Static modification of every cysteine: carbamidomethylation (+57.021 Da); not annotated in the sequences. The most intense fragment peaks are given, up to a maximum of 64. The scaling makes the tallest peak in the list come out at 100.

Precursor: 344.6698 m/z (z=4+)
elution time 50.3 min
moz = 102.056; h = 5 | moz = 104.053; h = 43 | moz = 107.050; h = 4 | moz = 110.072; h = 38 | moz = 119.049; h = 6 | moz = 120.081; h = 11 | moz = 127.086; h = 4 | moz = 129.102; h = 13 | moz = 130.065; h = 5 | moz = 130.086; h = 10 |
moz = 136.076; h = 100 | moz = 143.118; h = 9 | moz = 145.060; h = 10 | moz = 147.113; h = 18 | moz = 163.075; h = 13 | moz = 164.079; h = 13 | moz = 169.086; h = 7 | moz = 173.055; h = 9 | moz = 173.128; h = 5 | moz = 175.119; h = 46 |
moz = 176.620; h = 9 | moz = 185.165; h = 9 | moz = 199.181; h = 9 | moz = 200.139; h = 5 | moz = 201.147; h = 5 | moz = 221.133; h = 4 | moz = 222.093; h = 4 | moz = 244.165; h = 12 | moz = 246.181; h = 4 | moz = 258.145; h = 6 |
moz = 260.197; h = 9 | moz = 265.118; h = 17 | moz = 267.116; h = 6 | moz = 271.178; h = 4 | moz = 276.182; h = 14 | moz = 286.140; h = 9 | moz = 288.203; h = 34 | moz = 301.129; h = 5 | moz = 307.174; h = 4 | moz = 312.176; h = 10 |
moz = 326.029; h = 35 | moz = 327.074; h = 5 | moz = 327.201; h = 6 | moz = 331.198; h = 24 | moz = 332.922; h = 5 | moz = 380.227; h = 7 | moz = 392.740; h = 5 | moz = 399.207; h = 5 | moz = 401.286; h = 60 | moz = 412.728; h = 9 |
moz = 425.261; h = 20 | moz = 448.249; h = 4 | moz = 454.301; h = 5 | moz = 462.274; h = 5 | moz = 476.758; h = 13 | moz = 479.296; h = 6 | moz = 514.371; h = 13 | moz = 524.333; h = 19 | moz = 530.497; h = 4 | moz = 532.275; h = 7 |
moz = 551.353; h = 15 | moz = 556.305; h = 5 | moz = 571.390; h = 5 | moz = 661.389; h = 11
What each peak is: 175.119 -> y1 +R | 312.176 -> y2 +H | 425.261 -> y3 +L | 524.333 -> y4 +V | 661.389 -> y5 +H | 331.198 -> y5 2+ | 221.133 -> y5 3+ | 412.728 -> y6 2+ +Y | 448.249 -> y7 2+ +A | 476.758 -> y8 2+ +G | 532.275 -> y9-H2O 2+ | 267.116 -> a2 | 301.129 -> int(YH) | 102.056 -> imm(E) | 104.053 -> imm(M) | 110.072 -> imm(H) | 136.076 -> imm(Y)
Proposed sequence: MYEGAYHVLHR, confident
Modifications: none
Molecular formula: C62H90N18O16S
Theoretical neutral mass: 1374.6503 Da
Intensity explained: 43%
Protein match: Monoglyceride lipase (Mgll, O35678)
Location: 263-273
Precursor neutral mass: 1374.650 Da
Order not shown by the fragments: M1-E3

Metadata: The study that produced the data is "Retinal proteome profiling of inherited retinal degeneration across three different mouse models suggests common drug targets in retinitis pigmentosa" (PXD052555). The sample under study is from Mus musculus. Experimental condition: material: retina; genotype: Pde6b rd10 homozygous; health: retinitis pigmentosa model; time: postnatal day 38; setting: dark rearing to postnatal day 28, then cyclic light rearing for 9 days; sex: male. Enzyme used for proteolysis: trypsin. Instrument: Q Exactive (fragmentation by HCD).